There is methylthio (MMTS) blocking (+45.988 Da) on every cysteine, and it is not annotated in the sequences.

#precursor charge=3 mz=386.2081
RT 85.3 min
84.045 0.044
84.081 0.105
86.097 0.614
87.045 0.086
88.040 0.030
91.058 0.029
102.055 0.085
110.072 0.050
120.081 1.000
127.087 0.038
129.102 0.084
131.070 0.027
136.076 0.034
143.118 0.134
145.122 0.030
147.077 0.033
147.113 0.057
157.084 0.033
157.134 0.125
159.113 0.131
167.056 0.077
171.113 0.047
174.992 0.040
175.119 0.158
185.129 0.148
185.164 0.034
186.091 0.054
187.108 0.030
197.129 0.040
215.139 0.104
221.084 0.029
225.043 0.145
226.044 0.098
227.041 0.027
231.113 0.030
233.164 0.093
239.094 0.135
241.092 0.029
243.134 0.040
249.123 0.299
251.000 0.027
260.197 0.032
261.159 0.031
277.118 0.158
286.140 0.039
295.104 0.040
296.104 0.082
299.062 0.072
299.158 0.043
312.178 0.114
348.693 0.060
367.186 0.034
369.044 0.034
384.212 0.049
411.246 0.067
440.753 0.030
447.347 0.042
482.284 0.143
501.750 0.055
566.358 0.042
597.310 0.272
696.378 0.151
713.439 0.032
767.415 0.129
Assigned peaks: 175.119 (y1) | 312.178 (y2) | 411.246 (y3) | 482.284 (y4) | 597.310 (y5) | 299.158 (y5++) | 696.378 (y6) | 348.693 (y6++) | 767.415 (y7) | 384.212 (y7++) | 440.753 (y8++) | 277.118 (b2) | 249.123 (a2) | 143.118 (AV-CO internal) | 157.134 (LA-CO internal) | 171.113 (AV internal) | 185.129 (LA internal) | 215.139 (EL-CO internal) | 243.134 (EL internal) | 286.140 (AVD internal) | 84.045 (imm. E-H2O) | 86.097 (imm. L/I) | 88.040 (imm. D) | 102.055 (imm. E) | 110.072 (imm. H) | 120.081 (imm. F)
Putative peptide: FELAVDAVHR
Confidence: near certain
Other possibilities: none
Theoretical neutral mass: 1155.6037 Da
Organism: Homo sapiens

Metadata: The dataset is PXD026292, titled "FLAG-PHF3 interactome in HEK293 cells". Material from Homo sapiens was analysed. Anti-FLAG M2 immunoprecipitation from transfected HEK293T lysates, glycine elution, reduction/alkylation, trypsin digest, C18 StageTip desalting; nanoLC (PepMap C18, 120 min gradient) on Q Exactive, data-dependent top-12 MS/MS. Conditions of this sample: strain: HEK293T; material: cells (anti-FLAG immunoprecipitate); treatment: empty vector control; time: 48 h after transfection; extract: glycine eluate, trypsin digest. Protein digestion was performed with trypsin. Acquisition: HCD on Q Exactive.